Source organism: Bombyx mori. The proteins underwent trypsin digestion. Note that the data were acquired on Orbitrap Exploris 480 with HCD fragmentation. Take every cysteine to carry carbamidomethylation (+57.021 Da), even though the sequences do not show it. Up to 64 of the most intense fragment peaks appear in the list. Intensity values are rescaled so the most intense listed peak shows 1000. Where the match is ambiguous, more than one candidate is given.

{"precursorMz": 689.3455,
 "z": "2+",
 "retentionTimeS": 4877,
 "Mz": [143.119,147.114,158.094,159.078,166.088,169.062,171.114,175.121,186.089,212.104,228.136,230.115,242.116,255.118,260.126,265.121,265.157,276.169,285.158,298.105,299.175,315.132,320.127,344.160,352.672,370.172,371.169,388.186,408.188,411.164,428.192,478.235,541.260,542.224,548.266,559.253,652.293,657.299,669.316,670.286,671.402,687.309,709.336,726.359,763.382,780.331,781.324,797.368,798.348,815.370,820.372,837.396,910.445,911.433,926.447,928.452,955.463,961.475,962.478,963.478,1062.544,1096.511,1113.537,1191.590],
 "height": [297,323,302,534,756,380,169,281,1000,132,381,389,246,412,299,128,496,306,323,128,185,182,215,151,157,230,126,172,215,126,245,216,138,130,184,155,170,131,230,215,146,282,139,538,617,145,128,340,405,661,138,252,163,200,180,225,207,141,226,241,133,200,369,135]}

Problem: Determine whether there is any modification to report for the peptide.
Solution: No modifications to list.

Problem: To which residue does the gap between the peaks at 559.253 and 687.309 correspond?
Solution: A difference of 128.056 is observed; it matches glutamine (Q), residue mass 128.059.

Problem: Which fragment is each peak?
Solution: y1 (166.088); b8 (815.370); b2 (159.078); y2 (265.157); b8-NH3 (798.348); b11 (1113.537); internal NAV (285.158); b3 (260.126); b7 (687.309); b3-H2O (242.116); internal QGNQ (428.192); b4-H2O (370.172); b9 (928.452); b7-NH3 (670.286); b9-NH3 (911.433); b11-NH3 (1096.511); internal INA (299.175); b4 (388.186); b9-H2O (910.445); b6 (559.253); b6-NH3 (542.224); internal NQQ (371.169)

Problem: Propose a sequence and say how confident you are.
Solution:
  SATQGNQQINAVF (99%)

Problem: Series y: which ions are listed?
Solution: y1 and y2.